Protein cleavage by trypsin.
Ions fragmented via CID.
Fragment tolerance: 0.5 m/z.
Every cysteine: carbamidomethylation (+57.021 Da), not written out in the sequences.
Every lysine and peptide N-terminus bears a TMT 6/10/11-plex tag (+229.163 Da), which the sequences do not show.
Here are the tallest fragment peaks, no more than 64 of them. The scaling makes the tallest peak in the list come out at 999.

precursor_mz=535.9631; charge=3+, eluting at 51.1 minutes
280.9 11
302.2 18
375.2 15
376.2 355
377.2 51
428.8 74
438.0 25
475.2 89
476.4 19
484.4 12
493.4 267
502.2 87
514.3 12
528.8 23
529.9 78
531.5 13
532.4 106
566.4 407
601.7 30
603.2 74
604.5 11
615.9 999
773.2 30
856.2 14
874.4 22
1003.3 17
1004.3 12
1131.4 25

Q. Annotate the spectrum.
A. 376.2 is y_1+; 377.2 is y_1+ iso1; 428.8 is b_6-H2O++; 475.2 is y_2+; 476.4 is y_2+ iso1; 493.4 is b_7-H2O++; 502.2 is b_7++; 528.8 is b_8-H2O++; 529.9 is parent-H2O+++; 532.4 is y_3+; 566.4 is b_9++; 603.2 is y_4+; 615.9 is b_10++; 773.2 is b_5+; 874.4 is b_6+; 1003.3 is b_7+; 1004.3 is b_7+ iso1; 1131.4 is b_9+

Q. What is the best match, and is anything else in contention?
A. VAEDETEAGVK
Chance of being right: 99%
Other candidates: -

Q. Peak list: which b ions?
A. b5, b6, b7, b9 and b10.